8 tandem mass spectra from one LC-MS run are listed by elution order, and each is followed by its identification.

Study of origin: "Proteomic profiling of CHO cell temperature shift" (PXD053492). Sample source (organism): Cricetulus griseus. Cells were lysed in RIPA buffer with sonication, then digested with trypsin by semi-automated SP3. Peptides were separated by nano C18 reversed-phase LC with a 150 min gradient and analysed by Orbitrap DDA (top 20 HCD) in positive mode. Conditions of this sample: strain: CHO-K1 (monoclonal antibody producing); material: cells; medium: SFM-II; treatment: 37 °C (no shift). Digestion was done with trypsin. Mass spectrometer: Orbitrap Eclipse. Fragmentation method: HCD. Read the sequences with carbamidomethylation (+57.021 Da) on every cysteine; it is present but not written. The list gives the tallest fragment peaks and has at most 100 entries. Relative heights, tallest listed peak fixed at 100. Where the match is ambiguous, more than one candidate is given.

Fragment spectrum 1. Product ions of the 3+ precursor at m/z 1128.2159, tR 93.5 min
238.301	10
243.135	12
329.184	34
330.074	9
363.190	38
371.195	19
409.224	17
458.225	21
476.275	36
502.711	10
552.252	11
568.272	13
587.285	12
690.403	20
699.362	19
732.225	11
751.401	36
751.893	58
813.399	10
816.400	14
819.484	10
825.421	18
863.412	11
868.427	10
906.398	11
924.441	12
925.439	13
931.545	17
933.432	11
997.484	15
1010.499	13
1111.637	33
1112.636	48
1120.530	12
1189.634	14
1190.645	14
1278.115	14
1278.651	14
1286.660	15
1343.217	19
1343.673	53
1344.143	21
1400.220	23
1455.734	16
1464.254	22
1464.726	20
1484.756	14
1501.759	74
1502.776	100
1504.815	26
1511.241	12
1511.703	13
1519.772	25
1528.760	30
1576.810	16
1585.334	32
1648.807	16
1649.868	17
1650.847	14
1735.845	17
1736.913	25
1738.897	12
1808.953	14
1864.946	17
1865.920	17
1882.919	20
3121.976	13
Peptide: SQIEQLNQQNHQQASFPSQEELQTIISEK - strong
Elemental formula: C143H228N42O53; Calculated monoisotopic mass: 3381.6437 Da; Explained intensity: 31%; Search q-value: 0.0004
Assignments: 363.190 [y3]; 476.275 [y4]; 690.403 [y6]; 931.545 [y8]; 1189.634 [y10]; 1501.759 [y13]; 751.401 [y13²⁺]; 1735.845 [y15]; 868.427 [y15²⁺]; 329.184 [b3]; 458.225 [b4]; 699.362 [b6]; 813.399 [b7]; 1484.756 [y13-NH3]; 816.400 [y14-NH3²⁺]; 568.272 [b5-H2O]; 924.441 [b8-NH3]; 371.195 [int QIE]; 925.439 [b8-NH3 isotope]; 1190.645 [y10 isotope]

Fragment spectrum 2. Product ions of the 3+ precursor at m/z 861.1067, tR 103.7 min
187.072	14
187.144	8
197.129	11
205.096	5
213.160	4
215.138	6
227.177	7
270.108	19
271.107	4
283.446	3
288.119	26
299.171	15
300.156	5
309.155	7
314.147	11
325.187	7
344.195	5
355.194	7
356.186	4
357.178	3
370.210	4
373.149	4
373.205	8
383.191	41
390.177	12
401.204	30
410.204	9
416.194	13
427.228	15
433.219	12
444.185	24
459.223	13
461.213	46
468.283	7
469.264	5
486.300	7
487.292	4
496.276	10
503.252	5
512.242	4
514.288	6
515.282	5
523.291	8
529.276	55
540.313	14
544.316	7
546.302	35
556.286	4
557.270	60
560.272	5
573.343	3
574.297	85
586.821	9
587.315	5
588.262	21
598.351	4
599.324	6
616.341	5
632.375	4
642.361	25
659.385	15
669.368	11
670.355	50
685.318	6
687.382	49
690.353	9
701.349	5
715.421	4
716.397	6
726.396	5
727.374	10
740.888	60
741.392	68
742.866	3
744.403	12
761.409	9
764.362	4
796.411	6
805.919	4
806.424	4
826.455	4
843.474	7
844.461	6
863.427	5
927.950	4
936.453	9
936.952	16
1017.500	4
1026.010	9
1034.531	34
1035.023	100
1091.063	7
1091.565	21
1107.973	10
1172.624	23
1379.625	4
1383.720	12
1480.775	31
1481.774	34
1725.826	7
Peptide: GETILPVFDEPPNPTNVEESLKR - strong
Elemental formula: C114H181N29O39; Calculated monoisotopic mass: 2580.3071 Da; Explained intensity: 37%; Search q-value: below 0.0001
Assignments: 632.375 [y5]; 761.409 [y6]; 1172.624 [y10]; 586.821 [y10²⁺]; 1383.720 [y12]; 1480.775 [y13]; 740.888 [y13²⁺]; 936.453 [y16²⁺]; 1034.531 [y18²⁺]; 1091.063 [y19²⁺]; 187.072 [b2]; 288.119 [b3]; 401.204 [b4]; 514.288 [b5]; 486.300 [y4-NH3]; 796.411 [y14-H2O²⁺]; 927.950 [y16-NH3²⁺]; 1026.010 [y18-NH3²⁺]; 270.108 [b3-H2O]; 383.191 [b4-H2O]; 496.276 [b5-H2O]; 373.205 [a4]; 309.155 [int PPN]; 344.195 [int PVF]; 410.204 [int PNPT]; 459.223 [int PVFD]; 588.262 [int PVFDE]; 685.318 [int PVFDEP]; 741.392 [y13²⁺ isotope]; 936.952 [y16²⁺ isotope]; 1481.774 [y13 isotope]

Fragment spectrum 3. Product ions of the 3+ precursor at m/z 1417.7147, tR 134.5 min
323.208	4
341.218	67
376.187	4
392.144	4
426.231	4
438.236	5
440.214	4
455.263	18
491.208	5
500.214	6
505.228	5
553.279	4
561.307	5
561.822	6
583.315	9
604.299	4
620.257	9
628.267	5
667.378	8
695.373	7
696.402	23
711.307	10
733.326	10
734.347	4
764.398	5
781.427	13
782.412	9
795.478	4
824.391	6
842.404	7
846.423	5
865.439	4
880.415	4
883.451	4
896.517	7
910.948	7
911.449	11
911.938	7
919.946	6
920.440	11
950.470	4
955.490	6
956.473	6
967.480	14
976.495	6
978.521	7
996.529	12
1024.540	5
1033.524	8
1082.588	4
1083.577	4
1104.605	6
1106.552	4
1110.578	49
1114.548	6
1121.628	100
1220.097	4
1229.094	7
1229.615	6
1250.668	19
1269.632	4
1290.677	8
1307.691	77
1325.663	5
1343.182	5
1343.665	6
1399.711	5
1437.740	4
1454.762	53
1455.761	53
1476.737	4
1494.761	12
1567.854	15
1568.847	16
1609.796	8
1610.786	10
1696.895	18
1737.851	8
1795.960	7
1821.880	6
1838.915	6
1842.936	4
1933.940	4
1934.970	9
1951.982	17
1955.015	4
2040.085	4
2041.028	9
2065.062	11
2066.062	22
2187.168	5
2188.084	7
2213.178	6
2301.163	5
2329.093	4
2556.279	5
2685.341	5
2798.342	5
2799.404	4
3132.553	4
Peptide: TTEIIHSTLNPTWDQTIIFDEVEIFGEPQTVLQNPPK - very strong
Elemental formula: C193H296N46O62; Calculated monoisotopic mass: 4250.1423 Da; Explained intensity: 77%; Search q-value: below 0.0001
Assignments: 341.218 [y3]; 455.263 [y4]; 583.315 [y5]; 696.402 [y6]; 795.478 [y7]; 896.517 [y8]; 1121.628 [y10]; 1250.668 [y11]; 1307.691 [y12]; 1454.762 [y13]; 1567.854 [y14]; 1696.895 [y15]; 1795.960 [y16]; 695.373 [b6]; 782.412 [b7]; 883.451 [b8]; 996.529 [b9]; 1110.578 [b10]; 1494.761 [b13]; 1609.796 [b14]; 1737.851 [b15]; 1838.915 [b16]; 919.946 [b16²⁺]; 1951.982 [b17]; 976.495 [b17²⁺]; 2065.062 [b18]; 1106.552 [b19²⁺]; 323.208 [y3-H2O]; 438.236 [y4-NH3]; 1104.605 [y10-NH3]; 1437.740 [y13-NH3]; 764.398 [b7-H2O]; 865.439 [b8-H2O]; 978.521 [b9-H2O]; 1290.677 [b12-H2O]; 1476.737 [b13-H2O]; 1821.880 [b16-NH3]; 910.948 [b16-H2O²⁺]; 911.449 [b16-NH3²⁺]; 1933.940 [b17-H2O]; 1934.970 [b17-NH3]; 967.480 [b17-H2O²⁺]; 1024.540 [b18-NH3²⁺]; 1220.097 [b21-NH3²⁺]; 1269.632 [b22-NH3²⁺]; 667.378 [a6]; 1082.588 [a10]; 376.187 [int IFD]; 392.144 [int FDE]; 500.214 [int PTWD]; 505.228 [int IFDE]; 920.440 [b16²⁺ isotope]; 1455.761 [y13 isotope]; 1568.847 [y14 isotope]; 1610.786 [b14 isotope]; 2066.062 [b18 isotope]

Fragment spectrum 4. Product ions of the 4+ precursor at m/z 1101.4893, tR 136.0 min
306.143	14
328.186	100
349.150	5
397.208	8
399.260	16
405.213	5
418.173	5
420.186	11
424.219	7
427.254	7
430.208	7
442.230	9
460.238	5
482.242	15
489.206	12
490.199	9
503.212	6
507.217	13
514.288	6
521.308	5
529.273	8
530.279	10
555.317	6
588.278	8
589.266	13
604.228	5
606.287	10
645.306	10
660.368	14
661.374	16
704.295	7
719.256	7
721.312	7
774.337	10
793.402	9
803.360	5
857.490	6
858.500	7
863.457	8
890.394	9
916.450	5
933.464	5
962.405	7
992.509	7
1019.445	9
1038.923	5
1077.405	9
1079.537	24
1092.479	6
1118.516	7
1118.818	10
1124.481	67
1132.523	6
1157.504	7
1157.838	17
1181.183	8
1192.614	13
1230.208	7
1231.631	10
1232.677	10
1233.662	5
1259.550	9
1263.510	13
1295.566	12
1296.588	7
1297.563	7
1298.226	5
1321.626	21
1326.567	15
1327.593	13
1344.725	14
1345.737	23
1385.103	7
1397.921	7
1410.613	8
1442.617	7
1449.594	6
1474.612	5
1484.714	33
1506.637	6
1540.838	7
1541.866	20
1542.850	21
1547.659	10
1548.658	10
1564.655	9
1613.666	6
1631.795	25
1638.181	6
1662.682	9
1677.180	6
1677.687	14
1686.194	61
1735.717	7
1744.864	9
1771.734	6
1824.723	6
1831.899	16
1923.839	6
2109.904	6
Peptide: VLDVSNSFAVPFDEDDKDDSVWFLDHDYLENMYGMFK - strong
Elemental formula: C200H280N44O65S2; Calculated monoisotopic mass: 4401.9399 Da; Explained intensity: 42%; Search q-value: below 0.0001
Assignments: 482.242 [y4]; 645.306 [y5]; 890.394 [y7]; 1019.445 [y8]; 1132.523 [y9]; 1295.566 [y10]; 1410.613 [y11]; 1547.659 [y12]; 774.337 [y12²⁺]; 1662.682 [y13]; 1506.637 [y24²⁺]; 1686.194 [y27²⁺]; 1124.481 [y27³⁺]; 1735.717 [y28²⁺]; 1157.504 [y28³⁺]; 1181.183 [y29³⁺]; 1230.208 [y30³⁺]; 328.186 [b3]; 427.254 [b4]; 514.288 [b5]; 933.464 [b9]; 1677.180 [y27-H2O²⁺]; 1677.687 [y27-NH3²⁺]; 916.450 [b9-NH3]; 399.260 [a4]; 306.143 [int SFA]; 349.150 [int NSF]; 405.213 [int SFAV]; 420.186 [int NSFA]; 604.228 [int PFDED]; 719.256 [int PFDEDD]; 1157.838 [y28³⁺ isotope]; 1548.658 [y12 isotope]

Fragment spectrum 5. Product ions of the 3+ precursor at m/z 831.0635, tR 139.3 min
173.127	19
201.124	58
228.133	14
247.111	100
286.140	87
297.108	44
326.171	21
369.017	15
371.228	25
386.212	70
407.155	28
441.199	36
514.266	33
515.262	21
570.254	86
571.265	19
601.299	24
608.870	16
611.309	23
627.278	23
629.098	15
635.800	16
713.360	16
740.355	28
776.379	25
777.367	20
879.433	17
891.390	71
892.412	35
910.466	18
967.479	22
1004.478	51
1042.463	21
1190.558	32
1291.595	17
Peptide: ISPATMLEDEITWLDNFEPNR - strong
Elemental formula: C110H167N27O37S; Calculated monoisotopic mass: 2490.1737 Da; Explained intensity: 36%; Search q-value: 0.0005; Protein's organism: Cricetulus griseus
Assignments: 386.212 [y3]; 515.262 [y4]; 776.379 [y6]; 891.390 [y7]; 1004.478 [y8]; 1190.558 [y9]; 1291.595 [y10]; 201.124 [b2]; 601.299 [b6]; 173.127 [a2]; 514.266 [int PATML]

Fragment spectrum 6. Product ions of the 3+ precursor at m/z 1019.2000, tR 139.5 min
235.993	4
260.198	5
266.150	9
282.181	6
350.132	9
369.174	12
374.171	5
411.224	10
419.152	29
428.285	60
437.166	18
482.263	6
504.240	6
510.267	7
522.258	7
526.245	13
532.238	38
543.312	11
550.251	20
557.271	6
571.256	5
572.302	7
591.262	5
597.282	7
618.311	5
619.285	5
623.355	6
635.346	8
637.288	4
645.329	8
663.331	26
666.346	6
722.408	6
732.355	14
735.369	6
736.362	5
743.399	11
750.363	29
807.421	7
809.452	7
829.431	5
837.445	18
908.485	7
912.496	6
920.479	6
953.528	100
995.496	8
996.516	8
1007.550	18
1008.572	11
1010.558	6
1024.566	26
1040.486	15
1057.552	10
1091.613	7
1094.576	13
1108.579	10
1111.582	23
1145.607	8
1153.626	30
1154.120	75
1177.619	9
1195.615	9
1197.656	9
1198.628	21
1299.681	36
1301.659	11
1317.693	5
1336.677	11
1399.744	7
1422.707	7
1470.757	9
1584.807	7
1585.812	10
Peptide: DAYSLISPPAPFLVDAVTSSAPLAEDPALK - very strong
Elemental formula: C140H219N31O45; Calculated monoisotopic mass: 3054.5801 Da; Explained intensity: 68%; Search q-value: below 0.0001
Assignments: 260.198 [y2]; 428.285 [y4]; 543.312 [y5]; 743.399 [y7]; 953.528 [y9]; 1024.566 [y10]; 1111.582 [y11]; 1198.628 [y12]; 1299.681 [y13]; 1584.807 [y16]; 1153.626 [y23²⁺]; 350.132 [b3]; 437.166 [b4]; 550.251 [b5]; 663.331 [b6]; 750.363 [b7]; 1007.550 [y10-NH3]; 1094.576 [y11-NH3]; 419.152 [b4-H2O]; 532.238 [b5-H2O]; 645.329 [b6-H2O]; 732.355 [b7-H2O]; 522.258 [a5]; 266.150 [int PPA]; 282.181 [int APL]; 411.224 [int PLAE]; 510.267 [int PPAPF]; 526.245 [int PLAED]; 623.355 [int PPAPFL]; 1154.120 [y23²⁺ isotope]; 1585.812 [y16 isotope]

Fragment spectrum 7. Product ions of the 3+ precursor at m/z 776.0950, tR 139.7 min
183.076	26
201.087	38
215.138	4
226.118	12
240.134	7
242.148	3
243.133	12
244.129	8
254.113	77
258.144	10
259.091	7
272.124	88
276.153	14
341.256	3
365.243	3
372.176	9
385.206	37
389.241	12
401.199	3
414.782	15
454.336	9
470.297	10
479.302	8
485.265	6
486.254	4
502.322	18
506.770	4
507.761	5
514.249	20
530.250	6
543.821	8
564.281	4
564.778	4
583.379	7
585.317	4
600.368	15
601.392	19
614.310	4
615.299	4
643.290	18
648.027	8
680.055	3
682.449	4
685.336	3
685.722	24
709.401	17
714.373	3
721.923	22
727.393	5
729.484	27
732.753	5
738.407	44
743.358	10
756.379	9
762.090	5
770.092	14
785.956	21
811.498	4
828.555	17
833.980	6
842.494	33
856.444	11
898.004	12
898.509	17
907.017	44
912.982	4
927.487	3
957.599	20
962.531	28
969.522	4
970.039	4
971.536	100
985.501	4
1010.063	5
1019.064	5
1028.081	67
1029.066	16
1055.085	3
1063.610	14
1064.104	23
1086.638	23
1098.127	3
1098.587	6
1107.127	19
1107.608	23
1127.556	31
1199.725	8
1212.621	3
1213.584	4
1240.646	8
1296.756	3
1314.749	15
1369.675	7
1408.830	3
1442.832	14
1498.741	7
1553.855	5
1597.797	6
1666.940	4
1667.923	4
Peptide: [Acetyl]-ASALEELQKDLEEVKVLLEK - very strong
Elemental formula: C103H176N24O36; Calculated monoisotopic mass: 2325.2679 Da; Explained intensity: 88%; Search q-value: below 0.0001; Protein's organism: Cricetulus griseus
Assignments: 276.153 [y2]; 389.241 [y3]; 502.322 [y4]; 601.392 [y5]; 729.484 [y6]; 365.243 [y6²⁺]; 828.555 [y7]; 414.782 [y7²⁺]; 957.599 [y8]; 479.302 [y8²⁺]; 1086.638 [y9]; 543.821 [y9²⁺]; 1199.725 [y10]; 600.368 [y10²⁺]; 1314.749 [y11]; 1442.832 [y12]; 721.923 [y12²⁺]; 785.956 [y13²⁺]; 842.494 [y14²⁺]; 907.017 [y15²⁺]; 971.536 [y16²⁺]; 1028.081 [y17²⁺]; 685.722 [y17³⁺]; 1063.610 [y18²⁺]; 709.401 [y18³⁺]; 1107.127 [y19²⁺]; 738.407 [y19³⁺]; 201.087 [b2]; 272.124 [b3]; 385.206 [b4]; 514.249 [b5]; 643.290 [b6]; 756.379 [b7]; 506.770 [b9²⁺]; 1127.556 [b10]; 564.281 [b10²⁺]; 1240.646 [b11]; 1369.675 [b12]; 685.336 [b12²⁺]; 1498.741 [b13]; 1597.797 [b14]; 912.982 [b16²⁺]; 969.522 [b17²⁺]; 258.144 [y2-H2O]; 583.379 [y5-H2O]; 470.297 [y8-H2O²⁺]; 1296.756 [y11-H2O]; 1553.855 [y13-NH3]; 1666.940 [y14-NH3]; 833.980 [y14-NH3²⁺]; 898.004 [y15-H2O²⁺]; 898.509 [y15-NH3²⁺]; 962.531 [y16-H2O²⁺]; 1019.064 [y17-H2O²⁺]; 1055.085 [y18-NH3²⁺]; 1098.127 [y19-H2O²⁺]; 1098.587 [y19-NH3²⁺]; 183.076 [b2-H2O]; 254.113 [b3-H2O]; 244.129 [a3]; 486.254 [a5]; 615.299 [a6]; 770.092 [prec-H2O³⁺]; 215.138 [int LE-CO]; 242.148 [int LQ]; 243.133 [int LE]; 259.091 [int EE]; 341.256 [int KVL]; 372.176 [int LEE]; 401.199 [int SALE]; 454.336 [int KVLL]; 564.778 [b10²⁺ isotope]; 1064.104 [y18²⁺ isotope]

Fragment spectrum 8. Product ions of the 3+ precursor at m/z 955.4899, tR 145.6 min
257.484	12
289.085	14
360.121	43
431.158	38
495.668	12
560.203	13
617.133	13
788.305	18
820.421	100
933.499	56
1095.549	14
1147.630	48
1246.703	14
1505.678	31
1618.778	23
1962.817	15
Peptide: [Acetyl]-MDAAEVEFLAEKELVTIIPNFSLDK - strong
Elemental formula: C130H206N28O42S; Calculated monoisotopic mass: 2863.4565 Da; Explained intensity: 86%; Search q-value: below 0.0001
Assignments: 820.421 [y7]; 933.499 [y8]; 1147.630 [y10]; 1246.703 [y11]; 289.085 [b2]; 360.121 [b3]; 431.158 [b4]; 560.203 [b5]; 788.305 [b7]; 1505.678 [b13]; 1618.778 [b14]